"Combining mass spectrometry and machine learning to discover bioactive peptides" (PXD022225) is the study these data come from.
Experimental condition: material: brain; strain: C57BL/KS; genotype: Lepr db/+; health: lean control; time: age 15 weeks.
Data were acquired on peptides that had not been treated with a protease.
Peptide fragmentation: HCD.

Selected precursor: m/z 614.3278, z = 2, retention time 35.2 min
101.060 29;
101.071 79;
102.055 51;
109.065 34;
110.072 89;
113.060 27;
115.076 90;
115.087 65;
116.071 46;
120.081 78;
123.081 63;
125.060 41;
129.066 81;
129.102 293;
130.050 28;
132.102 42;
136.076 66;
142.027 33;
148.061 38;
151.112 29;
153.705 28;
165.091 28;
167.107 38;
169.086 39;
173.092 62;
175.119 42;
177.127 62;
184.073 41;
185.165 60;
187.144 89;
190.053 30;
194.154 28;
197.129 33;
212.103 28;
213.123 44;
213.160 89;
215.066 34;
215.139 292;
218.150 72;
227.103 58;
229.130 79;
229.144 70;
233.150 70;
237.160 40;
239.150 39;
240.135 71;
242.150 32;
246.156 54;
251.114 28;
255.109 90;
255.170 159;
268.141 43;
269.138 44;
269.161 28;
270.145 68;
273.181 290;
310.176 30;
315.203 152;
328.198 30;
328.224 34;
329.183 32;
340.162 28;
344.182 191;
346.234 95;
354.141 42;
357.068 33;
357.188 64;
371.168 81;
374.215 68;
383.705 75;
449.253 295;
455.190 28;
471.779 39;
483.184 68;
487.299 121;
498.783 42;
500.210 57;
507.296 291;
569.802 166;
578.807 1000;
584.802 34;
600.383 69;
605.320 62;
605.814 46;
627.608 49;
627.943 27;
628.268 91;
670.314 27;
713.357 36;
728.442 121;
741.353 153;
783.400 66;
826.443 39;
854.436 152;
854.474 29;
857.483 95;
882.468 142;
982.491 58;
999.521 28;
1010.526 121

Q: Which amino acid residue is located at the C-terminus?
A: A, alanine.

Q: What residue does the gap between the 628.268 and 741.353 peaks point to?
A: The residue mass of leucine or isoleucine (L/I) is 113.084, which matches the gap of 113.085.

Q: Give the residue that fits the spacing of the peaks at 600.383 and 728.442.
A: The peaks are 128.059 apart, matching glutamine (Q) with residue mass 128.059.

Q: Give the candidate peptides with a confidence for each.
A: {"(ac)-GDREQLLQRA": "99%"}

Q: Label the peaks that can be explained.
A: 101.071: immonium Q; 102.055: immonium E; 215.066: b2; 229.130: y2-17; 246.156: y2; 354.141: b3-17; 357.188: y3-17; 371.168: b3; 374.215: y3; 483.184: b4-17; 487.299: y4; 498.783: y8-17^2+; 500.210: b4; 507.296: y8^2+; 569.802: b9^2+; 600.383: y5; 605.320: parent-18^2+; 605.814: parent-17^2+; 628.268: b5; 713.357: a6; 728.442: y6; 741.353: b6; 826.443: a7; 854.436: b7; 857.483: y7; 982.491: b8

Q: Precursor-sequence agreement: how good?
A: The expected m/z is 614.3257, making the error +3.5 ppm.

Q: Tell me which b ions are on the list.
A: b2, b3, b4, b5, b6, b7, b8 and b9.

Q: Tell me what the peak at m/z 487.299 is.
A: The peak at m/z 487.299 is assigned to y4, which represents the last 4 residues (LQRA), charge 1+.

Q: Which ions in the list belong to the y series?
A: y2, y3, y4, y5, y6, y7 and y8.